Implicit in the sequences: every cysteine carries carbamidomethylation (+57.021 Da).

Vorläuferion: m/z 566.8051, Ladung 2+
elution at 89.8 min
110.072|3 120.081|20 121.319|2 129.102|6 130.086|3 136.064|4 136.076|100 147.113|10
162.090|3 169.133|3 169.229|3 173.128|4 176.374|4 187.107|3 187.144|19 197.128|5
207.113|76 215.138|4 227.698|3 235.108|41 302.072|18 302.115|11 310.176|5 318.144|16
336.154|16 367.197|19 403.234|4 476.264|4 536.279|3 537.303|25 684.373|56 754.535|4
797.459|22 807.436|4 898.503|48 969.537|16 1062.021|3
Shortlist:
- YATIFGIGYK, probability 0.99
Theoretical neutral mass: 1131.5964 Da
Mass error: -0.7 ppm
Matched intensity: 87%
Backbone bonds with an ion: 8 of 9
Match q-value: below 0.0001
Protein's organism: Liquorilactobacillus hordei
Measured neutral mass: 1131.596 Da
Assignments:
110.072|3 [unassigned] 120.081|20 [imm F] 121.319|2 [unassigned] 129.102|6 [y1-H2O] 130.086|3 [y1-NH3] 136.064|4 [unassigned] 136.076|100 [imm Y] 147.113|10 [y1]
162.090|3 [unassigned] 169.133|3 [unassigned] 169.229|3 [unassigned] 173.128|4 [unassigned] 176.374|4 [unassigned] 187.107|3 [unassigned] 187.144|19 [internal-TI-CO] 197.128|5 [internal-TI-H2O]
207.113|76 [a2] 215.138|4 [internal-TI] 227.698|3 [unassigned] 235.108|41 [b2] 302.072|18 [unassigned] 302.115|11 [unassigned] 310.176|5 [y2] 318.144|16 [b3-H2O]
336.154|16 [b3] 367.197|19 [y3] 403.234|4 [unassigned] 476.264|4 [y9-H2O++] 536.279|3 [unassigned] 537.303|25 [y5] 684.373|56 [y6] 754.535|4 [unassigned]
797.459|22 [y7] 807.436|4 [unassigned] 898.503|48 [y8] 969.537|16 [y9] 1062.021|3 [unassigned]

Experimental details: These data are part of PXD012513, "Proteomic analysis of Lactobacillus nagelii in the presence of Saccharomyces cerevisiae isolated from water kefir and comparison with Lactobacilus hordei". Sample conditions: organism: Liquorilactobacillus hordei; strain: TMW 1.1822; material: whole culture cells; treatment: none (single culture); time: 10 hour; medium: water kefir medium. Proteins were digested with trypsin. Recorded with HCD fragmentation (instrument: Q Exactive HF).